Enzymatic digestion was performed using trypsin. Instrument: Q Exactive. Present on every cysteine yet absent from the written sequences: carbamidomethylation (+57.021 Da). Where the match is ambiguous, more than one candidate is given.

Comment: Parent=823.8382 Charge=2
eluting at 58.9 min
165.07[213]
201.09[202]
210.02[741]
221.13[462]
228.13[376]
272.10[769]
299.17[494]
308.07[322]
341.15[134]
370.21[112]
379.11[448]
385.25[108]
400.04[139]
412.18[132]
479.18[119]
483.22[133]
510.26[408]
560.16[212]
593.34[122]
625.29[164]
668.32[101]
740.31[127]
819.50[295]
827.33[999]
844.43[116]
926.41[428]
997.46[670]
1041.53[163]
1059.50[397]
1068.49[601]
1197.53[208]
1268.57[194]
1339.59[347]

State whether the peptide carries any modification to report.
Yes, this peptide carries oxidation on M1.

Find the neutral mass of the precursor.
(m/z − 1.00728) × 2 = 1645.662 Da.

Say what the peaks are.
510.26: y(4)+
625.29: y(5)+ +D
740.31: y(6)+ +D
827.33: y(7)+ +S
926.41: y(8)+ +V
997.46: y(9)+ +A
1068.49: y(10)+ +A
1197.53: y(11)+ +E
1268.57: y(12)+ +A
1339.59: y(13)+ +A
308.07: b(2)+ +M(+15.99)C
379.11: b(3)+ +A
201.09: int(AE)
479.18: int(DSFE)

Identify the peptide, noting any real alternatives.
M(+15.99)CAAEAAVSDDSFEK - 0.99

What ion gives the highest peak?
The identity of the m/z 827.33 peak is y(7)+: the last 7 residues (SDDSFEK), charge 1+.

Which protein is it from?
Albumin 1 (alb1, P21848), residues 413 to 427.

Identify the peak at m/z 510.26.
The signal at m/z 510.26 is annotated y(4)+: the last 4 residues (SFEK), charge 1+.

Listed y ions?
y4, y5, y6, y7, y8, y9, y10, y11, y12 and y13.